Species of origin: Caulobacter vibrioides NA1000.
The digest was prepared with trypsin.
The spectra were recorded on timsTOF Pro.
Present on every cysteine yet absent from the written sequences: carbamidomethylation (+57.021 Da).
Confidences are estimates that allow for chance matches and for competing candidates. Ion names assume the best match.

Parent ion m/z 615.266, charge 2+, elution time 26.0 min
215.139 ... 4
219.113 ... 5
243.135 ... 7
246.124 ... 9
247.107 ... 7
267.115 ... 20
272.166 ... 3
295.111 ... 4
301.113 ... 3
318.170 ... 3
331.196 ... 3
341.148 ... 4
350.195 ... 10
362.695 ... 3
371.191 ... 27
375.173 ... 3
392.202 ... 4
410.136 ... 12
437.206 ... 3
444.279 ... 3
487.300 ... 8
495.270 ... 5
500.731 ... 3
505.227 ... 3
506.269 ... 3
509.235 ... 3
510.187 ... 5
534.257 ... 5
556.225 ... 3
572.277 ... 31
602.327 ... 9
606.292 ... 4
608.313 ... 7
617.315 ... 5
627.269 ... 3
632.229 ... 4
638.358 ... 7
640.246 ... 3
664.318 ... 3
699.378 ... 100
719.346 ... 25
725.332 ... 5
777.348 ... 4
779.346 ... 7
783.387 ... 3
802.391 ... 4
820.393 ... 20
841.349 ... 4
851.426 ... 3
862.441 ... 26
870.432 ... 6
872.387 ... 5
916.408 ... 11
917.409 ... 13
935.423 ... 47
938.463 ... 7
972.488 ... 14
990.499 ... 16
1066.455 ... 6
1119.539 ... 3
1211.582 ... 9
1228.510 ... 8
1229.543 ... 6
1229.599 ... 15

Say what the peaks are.
572.277 [y5], 719.346 [y6 +F], 820.393 [y7 +T], 935.423 [y8 +D], 1066.455 [y9 +M], 295.111 [b2 +YM], 410.136 [b3 +D], 917.409 [y8-H2O], 640.246 [b5-H2O], 267.115 [a2], 301.113 [internal GEN]

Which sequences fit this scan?
YMDTFGENPR
Chance of being right: 99%

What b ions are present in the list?
b2 and b3.